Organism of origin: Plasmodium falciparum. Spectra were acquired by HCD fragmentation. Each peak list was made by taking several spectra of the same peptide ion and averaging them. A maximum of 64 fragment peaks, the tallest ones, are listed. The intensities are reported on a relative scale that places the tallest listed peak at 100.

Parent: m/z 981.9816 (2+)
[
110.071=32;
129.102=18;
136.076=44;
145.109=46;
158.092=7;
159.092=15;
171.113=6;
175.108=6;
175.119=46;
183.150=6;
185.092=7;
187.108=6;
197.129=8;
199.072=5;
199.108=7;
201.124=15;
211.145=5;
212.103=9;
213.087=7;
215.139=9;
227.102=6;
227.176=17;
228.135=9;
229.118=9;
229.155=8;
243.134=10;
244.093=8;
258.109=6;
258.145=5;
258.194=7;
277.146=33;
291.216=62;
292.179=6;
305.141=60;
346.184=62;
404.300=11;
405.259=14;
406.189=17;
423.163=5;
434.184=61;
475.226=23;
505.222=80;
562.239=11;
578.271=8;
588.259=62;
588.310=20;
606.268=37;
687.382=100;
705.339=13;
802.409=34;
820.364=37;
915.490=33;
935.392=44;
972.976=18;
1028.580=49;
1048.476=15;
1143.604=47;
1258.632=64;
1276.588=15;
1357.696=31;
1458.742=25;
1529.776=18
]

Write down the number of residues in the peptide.
16 residues long.

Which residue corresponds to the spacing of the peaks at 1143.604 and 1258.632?
Between the peaks lies a gap of 115.028, matching aspartate (D), for which the residue mass is 115.027.

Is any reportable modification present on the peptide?
Yes, record an iTRAQ 4-plex tag on the N-terminus and carbamidomethylation on C1.

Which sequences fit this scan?
[+144.1021]-C[+57.0215]EATVDDIIDVIEGNR
Assignment confidence: 0.99

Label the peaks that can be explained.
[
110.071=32 [n/a];
129.102=18 [n/a];
136.076=44 [n/a];
145.109=46 [intact tag];
158.092=7 [y1-NH3];
159.092=15 [n/a];
171.113=6 [n/a];
175.108=6 [n/a];
175.119=46 [y1];
183.150=6 [n/a];
185.092=7 [n/a];
187.108=6 [n/a];
197.129=8 [n/a];
199.072=5 [n/a];
199.108=7 [n/a];
201.124=15 [internal TV];
211.145=5 [n/a];
212.103=9 [n/a];
213.087=7 [n/a];
215.139=9 [internal IE-CO];
227.102=6 [n/a];
227.176=17 [internal II];
228.135=9 [n/a];
229.118=9 [internal DI];
229.155=8 [n/a];
243.134=10 [internal IE];
244.093=8 [n/a];
258.109=6 [n/a];
258.145=5 [n/a];
258.194=7 [n/a];
277.146=33 [a1];
291.216=62 [n/a];
292.179=6 [n/a];
305.141=60 [b1];
346.184=62 [y3];
404.300=11 [n/a];
405.259=14 [n/a];
406.189=17 [a2];
423.163=5 [n/a];
434.184=61 [b2];
475.226=23 [y4];
505.222=80 [b3];
562.239=11 [n/a];
578.271=8 [a4];
588.259=62 [b4-H2O];
588.310=20 [y5];
606.268=37 [b4];
687.382=100 [y6];
705.339=13 [b5];
802.409=34 [y7];
820.364=37 [b6];
915.490=33 [y8];
935.392=44 [b7];
972.976=18 [p-H2O^2];
1028.580=49 [y9];
1048.476=15 [b8];
1143.604=47 [y10];
1258.632=64 [y11];
1276.588=15 [b10];
1357.696=31 [y12];
1458.742=25 [y13];
1529.776=18 [y14]
]

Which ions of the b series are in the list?
b1, b2, b3, b4, b5, b6, b7, b8 and b10.

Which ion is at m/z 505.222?
m/z 505.222 is labelled b3, which refers to the first 3 residues (CEA), charge 1+.